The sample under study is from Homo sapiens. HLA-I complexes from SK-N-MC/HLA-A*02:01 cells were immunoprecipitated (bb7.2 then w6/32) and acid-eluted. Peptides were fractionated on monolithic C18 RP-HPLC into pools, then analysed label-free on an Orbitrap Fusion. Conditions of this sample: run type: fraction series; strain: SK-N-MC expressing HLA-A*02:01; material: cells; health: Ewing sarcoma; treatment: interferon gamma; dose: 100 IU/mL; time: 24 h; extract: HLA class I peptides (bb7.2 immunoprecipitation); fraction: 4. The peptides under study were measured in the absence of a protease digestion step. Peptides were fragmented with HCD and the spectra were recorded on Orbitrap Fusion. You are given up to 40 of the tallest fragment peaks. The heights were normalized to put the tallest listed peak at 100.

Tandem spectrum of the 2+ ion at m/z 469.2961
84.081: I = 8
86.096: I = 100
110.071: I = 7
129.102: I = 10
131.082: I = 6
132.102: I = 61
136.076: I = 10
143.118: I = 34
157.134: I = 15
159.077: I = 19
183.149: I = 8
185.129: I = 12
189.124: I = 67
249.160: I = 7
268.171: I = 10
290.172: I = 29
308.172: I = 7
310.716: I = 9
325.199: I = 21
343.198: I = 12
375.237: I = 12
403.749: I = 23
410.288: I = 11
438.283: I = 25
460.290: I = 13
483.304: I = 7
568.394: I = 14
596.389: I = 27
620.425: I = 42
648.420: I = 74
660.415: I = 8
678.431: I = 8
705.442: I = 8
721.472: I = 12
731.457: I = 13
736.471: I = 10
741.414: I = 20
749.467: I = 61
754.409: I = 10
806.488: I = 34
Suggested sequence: APRLPITGL
Confidence: confident, 99%
Modifications: none
Elemental formula: C43H76N12O11
Mass error: +2.1 ppm
Protein: Zinc finger protein 526 (ZNF526, Q8TF50)
Residues: 559-567
Stretches of unproven order: A1-R3
Marked peaks: imm(L/I) at 86.096 | TG-CO internal at 131.082 | y1 at 132.102 | TG internal at 159.077 | y2 at 189.124 | b5^2 at 268.171 | y3 at 290.172 | b3-NH3 at 308.172 | b3 at 325.199 | b7^2 at 375.237 | b8^2 at 403.749 | a4 at 410.288 | b4 at 438.283 | precursor-H2O^2 at 460.290 | a6 at 620.425 | b6 at 648.420 | PRLPIT internal at 678.431 | a7 at 721.472 | b7-H2O at 731.457 | b7 at 749.467 | b8 at 806.488